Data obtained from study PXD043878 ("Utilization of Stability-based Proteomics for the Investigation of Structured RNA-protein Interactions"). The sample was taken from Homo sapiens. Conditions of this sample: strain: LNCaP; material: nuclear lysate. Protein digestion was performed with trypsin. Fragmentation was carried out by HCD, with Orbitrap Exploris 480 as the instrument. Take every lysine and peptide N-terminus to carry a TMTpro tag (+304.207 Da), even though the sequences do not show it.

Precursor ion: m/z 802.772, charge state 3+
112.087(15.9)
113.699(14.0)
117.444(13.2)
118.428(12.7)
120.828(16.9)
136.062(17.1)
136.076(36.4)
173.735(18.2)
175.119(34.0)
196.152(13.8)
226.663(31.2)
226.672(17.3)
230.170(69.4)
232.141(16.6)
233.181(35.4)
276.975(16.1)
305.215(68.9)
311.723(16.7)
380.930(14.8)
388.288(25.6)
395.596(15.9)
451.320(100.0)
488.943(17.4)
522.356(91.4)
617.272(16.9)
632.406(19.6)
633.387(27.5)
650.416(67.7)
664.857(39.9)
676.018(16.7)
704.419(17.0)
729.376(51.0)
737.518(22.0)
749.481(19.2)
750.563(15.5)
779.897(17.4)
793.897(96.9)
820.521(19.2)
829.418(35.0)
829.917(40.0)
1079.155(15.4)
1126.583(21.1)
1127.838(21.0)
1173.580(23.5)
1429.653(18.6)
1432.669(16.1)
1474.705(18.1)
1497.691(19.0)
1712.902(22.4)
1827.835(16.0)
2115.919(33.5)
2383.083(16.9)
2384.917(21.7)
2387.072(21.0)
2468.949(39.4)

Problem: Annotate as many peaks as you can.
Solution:
| m/z | ion |
|---|---|
| 451.320 | y1 |
| 522.356 | y2 |
| 650.416 | y3 |
| 749.481 | y4 |
| 820.521 | y5 |
| 737.518 | b1 |
| 664.857 | b6²⁺ |
| 729.376 | b7²⁺ |
| 793.897 | b8²⁺ |
| 829.418 | b9²⁺ |
| 632.406 | y3-H2O |
| 633.387 | y3-NH3 |
| 305.215 | cleaved tag |
| 829.917 | b9²⁺ isotope |

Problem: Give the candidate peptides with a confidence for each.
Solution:
1) KMEESDEEAVQAK (confidence 99%)

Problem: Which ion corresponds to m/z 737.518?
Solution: The signal at m/z 737.518 is annotated b1: the first residue (K), charge 1+.

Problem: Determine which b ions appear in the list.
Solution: b1, b6, b7, b8 and b9.